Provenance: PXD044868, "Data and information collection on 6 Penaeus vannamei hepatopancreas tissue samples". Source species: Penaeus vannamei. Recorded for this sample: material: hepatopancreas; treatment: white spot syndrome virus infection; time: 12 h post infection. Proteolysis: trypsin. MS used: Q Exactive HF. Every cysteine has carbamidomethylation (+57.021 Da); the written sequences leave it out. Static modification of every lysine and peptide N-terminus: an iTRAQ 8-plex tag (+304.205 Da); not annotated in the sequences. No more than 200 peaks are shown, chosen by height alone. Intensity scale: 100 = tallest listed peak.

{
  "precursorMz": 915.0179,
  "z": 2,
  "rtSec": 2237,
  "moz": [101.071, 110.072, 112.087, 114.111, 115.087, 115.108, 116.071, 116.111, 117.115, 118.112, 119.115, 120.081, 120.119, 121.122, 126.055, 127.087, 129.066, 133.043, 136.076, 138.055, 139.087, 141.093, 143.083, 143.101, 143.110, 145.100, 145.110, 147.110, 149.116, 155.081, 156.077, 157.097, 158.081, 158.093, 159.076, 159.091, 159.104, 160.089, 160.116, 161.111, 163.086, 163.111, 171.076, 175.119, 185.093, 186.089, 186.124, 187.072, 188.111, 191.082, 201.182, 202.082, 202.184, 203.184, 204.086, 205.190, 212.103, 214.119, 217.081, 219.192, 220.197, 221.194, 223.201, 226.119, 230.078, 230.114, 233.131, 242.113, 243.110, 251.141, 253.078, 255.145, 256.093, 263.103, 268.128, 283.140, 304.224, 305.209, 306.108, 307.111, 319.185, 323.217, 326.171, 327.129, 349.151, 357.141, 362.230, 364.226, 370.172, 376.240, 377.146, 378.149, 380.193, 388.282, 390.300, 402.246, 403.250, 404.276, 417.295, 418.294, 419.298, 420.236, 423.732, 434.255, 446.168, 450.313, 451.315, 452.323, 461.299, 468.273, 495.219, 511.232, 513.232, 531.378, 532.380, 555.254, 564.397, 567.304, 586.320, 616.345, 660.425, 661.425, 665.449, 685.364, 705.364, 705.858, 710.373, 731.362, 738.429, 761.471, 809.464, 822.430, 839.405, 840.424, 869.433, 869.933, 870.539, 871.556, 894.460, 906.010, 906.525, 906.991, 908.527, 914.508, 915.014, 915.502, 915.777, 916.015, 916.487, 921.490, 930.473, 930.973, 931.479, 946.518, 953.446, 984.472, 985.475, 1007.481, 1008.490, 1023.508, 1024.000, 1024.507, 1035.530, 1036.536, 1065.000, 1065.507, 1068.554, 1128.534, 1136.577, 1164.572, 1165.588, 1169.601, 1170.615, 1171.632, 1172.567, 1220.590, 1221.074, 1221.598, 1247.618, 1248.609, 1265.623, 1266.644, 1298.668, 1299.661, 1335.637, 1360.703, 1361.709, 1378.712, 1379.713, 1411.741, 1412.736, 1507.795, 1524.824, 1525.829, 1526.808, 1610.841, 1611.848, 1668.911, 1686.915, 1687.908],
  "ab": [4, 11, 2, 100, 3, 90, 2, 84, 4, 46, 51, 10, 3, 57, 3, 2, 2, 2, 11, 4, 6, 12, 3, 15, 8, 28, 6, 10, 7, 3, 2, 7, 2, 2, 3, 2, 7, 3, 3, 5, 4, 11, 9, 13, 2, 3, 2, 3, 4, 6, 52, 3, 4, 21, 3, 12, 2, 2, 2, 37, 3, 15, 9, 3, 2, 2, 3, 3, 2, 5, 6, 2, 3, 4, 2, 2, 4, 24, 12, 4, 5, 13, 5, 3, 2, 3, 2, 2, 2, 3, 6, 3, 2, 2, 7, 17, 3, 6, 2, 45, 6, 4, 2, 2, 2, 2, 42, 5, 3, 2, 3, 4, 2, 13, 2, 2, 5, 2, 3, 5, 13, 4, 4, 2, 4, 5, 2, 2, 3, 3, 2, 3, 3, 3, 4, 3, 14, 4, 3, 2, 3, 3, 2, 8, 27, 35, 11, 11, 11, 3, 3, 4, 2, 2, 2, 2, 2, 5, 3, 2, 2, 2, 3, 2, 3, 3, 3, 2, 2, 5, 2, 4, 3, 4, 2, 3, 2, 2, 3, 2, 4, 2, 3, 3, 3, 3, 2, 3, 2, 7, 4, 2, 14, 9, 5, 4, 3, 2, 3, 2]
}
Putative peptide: ILETCNETIK [0.99]
Mods: only the fixed ones
Formula: C65[13C]14H137N19[15N]2O25S
Precursor mass error: -0.7 ppm
Matched intensity: 45%
Bond coverage: 9 of 9
Observed mass: 1828.021 Da
Residues the ladder does not order: none
Marked peaks: 114.111 reporter ion | 115.108 reporter ion | 116.111 reporter ion | 117.115 reporter ion | 118.112 reporter ion | 119.115 reporter ion | 120.119 reporter ion | 121.122 reporter ion | 133.043 immonium C(cam) | 305.209 tag ion | 390.300 a1 | 418.294 b1 | 419.298 b1 isotope | 451.315 y1 | 452.323 y1 isotope | 531.378 b2 | 532.380 b2 isotope | 564.397 y2 | 660.425 b3 | 661.425 b3 isotope | 665.449 y3 | 761.471 b4 | 906.010 precursor-H2O^2+ | 908.527 y5 | 915.014 precursor^2+ | 921.490 b5 | 1035.530 b6 | 1036.536 b6 isotope | 1068.554 y6 | 1164.572 b7 | 1169.601 y7 | 1247.618 b8-H2O | 1265.623 b8 | 1298.668 y8 | 1299.661 y8 isotope | 1360.703 b9-H2O | 1361.709 b9-H2O isotope | 1378.712 b9 | 1379.713 b9 isotope | 1411.741 y9 | 1412.736 y9 isotope